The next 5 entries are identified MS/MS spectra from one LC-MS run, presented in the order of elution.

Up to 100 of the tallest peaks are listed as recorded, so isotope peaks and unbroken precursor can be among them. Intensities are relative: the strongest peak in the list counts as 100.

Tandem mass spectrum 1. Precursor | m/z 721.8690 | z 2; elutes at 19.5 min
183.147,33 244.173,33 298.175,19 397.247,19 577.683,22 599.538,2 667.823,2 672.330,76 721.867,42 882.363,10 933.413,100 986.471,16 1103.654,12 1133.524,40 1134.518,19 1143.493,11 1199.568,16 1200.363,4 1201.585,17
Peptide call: VPISIC(cam)EERDPK (0.90)
Formula: C61H103N17O21S
Theoretical neutral mass: 1441.7235 Da
Precursor error: -0.0 ppm
Bond coverage: 5 of 11
Precursor neutral mass: 1441.723 Da
Residues whose order the peaks leave open: P2-I3, C6-D10, P11-K12
Fragment matches: 933.41 y7, 672.33 y11++, 721.87 prec++, 1133.52 y9, 397.25 b4, 298.18 int. PIS, 1134.52 y9 M+1, 1199.57 b10

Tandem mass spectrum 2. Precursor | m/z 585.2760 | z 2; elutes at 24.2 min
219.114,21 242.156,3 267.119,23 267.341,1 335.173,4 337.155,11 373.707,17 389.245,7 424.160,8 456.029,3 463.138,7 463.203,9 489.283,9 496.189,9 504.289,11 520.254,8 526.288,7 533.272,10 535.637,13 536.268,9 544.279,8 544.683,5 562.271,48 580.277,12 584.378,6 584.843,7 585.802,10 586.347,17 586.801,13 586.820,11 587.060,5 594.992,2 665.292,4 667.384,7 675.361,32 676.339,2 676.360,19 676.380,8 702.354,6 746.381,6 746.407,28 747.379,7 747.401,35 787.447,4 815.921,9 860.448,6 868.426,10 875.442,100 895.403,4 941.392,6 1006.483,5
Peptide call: YMEALVQC(cam)R (0.99)
Formula: C49H80N14O15S2
Theoretical neutral mass: 1168.5369 Da
Precursor error: +0.5 ppm
Bond coverage: 6 of 8
Precursor neutral mass: 1168.537 Da
Residues whose order the peaks leave open: Q7-R9
Fragment matches: 875.44 y7, 562.27 y4, 675.36 y5, 746.41 y6, 267.12 a2, 676.36 y5 M+1, 373.71 y6++, 463.20 y3, 424.16 b3, 1006.48 y8

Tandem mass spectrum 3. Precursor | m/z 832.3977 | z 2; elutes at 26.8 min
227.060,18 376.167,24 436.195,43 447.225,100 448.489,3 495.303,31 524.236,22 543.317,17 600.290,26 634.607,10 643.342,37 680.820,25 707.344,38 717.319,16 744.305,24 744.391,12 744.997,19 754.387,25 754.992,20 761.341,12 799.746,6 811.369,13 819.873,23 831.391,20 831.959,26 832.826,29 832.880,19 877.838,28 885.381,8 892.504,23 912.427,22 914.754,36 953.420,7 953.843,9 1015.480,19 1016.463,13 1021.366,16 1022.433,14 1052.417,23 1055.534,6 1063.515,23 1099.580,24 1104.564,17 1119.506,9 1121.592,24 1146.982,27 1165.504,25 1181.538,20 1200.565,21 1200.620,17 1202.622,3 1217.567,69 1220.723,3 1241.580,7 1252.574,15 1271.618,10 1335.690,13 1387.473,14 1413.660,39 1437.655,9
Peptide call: TTTC(cam)PTC(cam)KAPVPVMT (0.90)
Formula: C69H118N18O23S3
Theoretical neutral mass: 1662.7779 Da
Precursor error: +1.7 ppm
Bond coverage: 5 of 14
Precursor neutral mass: 1662.781 Da
Residues whose order the peaks leave open: P5-A9, P10-V11, P12-V13, M14-T15
Fragment matches: 447.23 y4, 1217.57 b11, 1413.66 b13, 707.34 b13++, 643.34 y6, 600.29 b11-H2O++, 680.82 y12++, 1200.62 y11

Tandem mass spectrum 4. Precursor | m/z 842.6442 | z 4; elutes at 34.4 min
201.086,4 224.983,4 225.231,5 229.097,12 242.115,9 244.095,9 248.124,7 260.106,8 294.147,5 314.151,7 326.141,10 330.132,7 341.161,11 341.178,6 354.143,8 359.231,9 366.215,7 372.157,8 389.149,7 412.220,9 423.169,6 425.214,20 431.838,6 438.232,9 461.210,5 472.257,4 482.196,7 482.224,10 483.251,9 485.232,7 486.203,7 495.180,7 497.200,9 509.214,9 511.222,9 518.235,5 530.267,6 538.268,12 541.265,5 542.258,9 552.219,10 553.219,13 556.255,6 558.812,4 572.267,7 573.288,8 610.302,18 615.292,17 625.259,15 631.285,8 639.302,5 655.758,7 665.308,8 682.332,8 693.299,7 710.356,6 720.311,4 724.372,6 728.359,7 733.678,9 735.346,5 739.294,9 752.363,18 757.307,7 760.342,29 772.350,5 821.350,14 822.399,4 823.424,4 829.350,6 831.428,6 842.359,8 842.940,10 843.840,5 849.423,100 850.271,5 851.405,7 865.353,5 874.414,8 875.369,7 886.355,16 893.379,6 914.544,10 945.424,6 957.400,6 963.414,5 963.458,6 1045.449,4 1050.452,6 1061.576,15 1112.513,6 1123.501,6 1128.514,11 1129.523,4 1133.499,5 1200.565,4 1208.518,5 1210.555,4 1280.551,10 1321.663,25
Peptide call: MGAYEPATAASTGAAAEEAGGAGAGDALVPAAGGASYR (0.90)
Formula: C141H219N41O53S
Theoretical neutral mass: 3366.5423 Da
Precursor error: +1.6 ppm
Bond coverage: 13 of 37
Precursor neutral mass: 3366.548 Da
Residues whose order the peaks leave open: M1-A3, P6-A7, T12-G13, A14-A27, L28-V29, G33-A35, S36-R38
Fragment matches: 849.42 y9, 425.21 y3, 610.30 y6, 752.36 y8, 1061.58 y11, 821.35 b8, 552.22 b5, 244.10 int. AGD, 412.22 int. PATAA, 260.11 b3, 330.13 int. AEE, 945.42 b10-H2O, 423.17 b4, 1050.45 b11, 963.41 b10, 735.35 y8-NH3, 1133.50 b12-H2O, 1208.52 b13, 720.31 b7

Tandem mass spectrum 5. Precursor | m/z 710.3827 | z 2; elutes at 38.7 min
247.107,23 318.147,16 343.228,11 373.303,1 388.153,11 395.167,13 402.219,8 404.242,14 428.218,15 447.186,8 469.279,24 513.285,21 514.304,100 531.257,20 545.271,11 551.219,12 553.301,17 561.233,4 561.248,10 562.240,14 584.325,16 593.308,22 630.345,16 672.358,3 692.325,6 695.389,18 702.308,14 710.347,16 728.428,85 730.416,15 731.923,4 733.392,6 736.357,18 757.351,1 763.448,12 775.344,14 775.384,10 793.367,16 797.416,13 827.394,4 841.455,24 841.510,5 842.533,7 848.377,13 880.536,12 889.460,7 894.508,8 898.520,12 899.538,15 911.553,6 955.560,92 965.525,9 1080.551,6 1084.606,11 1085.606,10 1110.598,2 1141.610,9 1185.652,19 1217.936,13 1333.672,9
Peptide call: AYTEGGLTIPELR (0.99)
Formula: C63H102N16O21
Theoretical neutral mass: 1418.7405 Da
Precursor error: +7.3 ppm
Bond coverage: 8 of 12
Precursor neutral mass: 1418.751 Da
Residues whose order the peaks leave open: A1-Y2, P10-R13
Fragment matches: 514.30 y4, 955.56 y9, 728.43 y6, 469.28 y9-H2O++, 1185.65 y11, 793.37 b8, 318.15 b3-H2O, 584.33 y11-H2O++, 898.52 y8, 880.54 y8-H2O, 1084.61 y10, 1085.61 y10 M+1, 447.19 b4-H2O, 692.33 b7, 841.51 y7, 561.23 b6-H2O

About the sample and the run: The biological material was derived from Chlamydomonas reinhardtii. The sample: material: purified mitochondria; extract: immunoprecipitation eluate. The peptides come from proteins digested with trypsin. The peptides were measured on Q Exactive.